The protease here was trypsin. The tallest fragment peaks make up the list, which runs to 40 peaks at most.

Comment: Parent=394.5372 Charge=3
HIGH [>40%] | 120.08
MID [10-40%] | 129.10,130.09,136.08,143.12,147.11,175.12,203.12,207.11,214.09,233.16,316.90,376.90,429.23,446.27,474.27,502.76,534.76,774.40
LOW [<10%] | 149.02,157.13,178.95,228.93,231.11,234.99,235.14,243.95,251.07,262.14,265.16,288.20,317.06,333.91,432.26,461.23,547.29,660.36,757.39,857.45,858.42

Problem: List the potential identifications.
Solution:
1. LFM(ox)NLREDK, probability 0.99

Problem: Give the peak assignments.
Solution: [(120.08, "immonium F"), (129.10, "y1-H2O"), (130.09, "y1-NH3"), (147.11, "y1"), (233.16, "a2"), (262.14, "y2"), (429.23, "y7-CH4SO^2"), (461.23, "y7^2"), (502.76, "y8-CH4SO^2"), (534.76, "y8^2"), (547.29, "y4"), (660.36, "y5"), (757.39, "y6-NH3"), (774.40, "y6"), (857.45, "y7-CH4SO")]

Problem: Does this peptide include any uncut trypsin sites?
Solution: It contains 1, located after R6.

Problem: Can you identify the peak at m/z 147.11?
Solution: The peak at m/z 147.11 belongs to y1, i.e. the last residue (K), charge 1+.